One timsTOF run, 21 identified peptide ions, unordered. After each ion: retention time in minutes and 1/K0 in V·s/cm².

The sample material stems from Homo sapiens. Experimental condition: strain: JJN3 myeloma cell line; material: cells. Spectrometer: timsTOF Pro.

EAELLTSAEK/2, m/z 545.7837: 45.8 min, 1/K0 0.828
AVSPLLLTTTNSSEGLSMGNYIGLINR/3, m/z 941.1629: 108.7 min, 1/K0 1.157
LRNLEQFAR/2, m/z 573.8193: 46.5 min, 1/K0 0.882
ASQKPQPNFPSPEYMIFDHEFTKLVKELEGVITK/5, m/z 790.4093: 115.5 min, 1/K0 0.986
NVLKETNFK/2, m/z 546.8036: 38.6 min, 1/K0 0.856
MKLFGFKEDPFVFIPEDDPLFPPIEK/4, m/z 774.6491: 112.0 min, 1/K0 0.945
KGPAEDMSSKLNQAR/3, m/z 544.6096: 39.3 min, 1/K0 0.828
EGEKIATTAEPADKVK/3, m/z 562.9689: 35.7 min, 1/K0 0.823
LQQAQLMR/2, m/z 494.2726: 41.0 min, 1/K0 0.820
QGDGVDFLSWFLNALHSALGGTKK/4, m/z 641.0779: 118.8 min, 1/K0 0.885
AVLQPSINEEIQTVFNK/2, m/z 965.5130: 98.1 min, 1/K0 1.136
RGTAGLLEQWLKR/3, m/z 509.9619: 75.8 min, 1/K0 0.824
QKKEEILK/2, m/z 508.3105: 40.4 min, 1/K0 0.818
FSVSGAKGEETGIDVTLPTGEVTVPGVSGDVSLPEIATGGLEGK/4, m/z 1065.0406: 108.0 min, 1/K0 1.126
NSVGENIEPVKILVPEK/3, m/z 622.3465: 78.5 min, 1/K0 0.888
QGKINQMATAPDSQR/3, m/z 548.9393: 35.7 min, 1/K0 0.784
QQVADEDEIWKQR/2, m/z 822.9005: 55.3 min, 1/K0 1.062
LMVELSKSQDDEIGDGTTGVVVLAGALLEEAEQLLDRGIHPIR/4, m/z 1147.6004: 118.9 min, 1/K0 1.259
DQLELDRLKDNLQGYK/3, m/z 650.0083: 77.8 min, 1/K0 0.853
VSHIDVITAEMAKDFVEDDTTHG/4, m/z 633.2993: 93.5 min, 1/K0 0.878
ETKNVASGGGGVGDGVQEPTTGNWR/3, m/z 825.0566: 57.2 min, 1/K0 0.913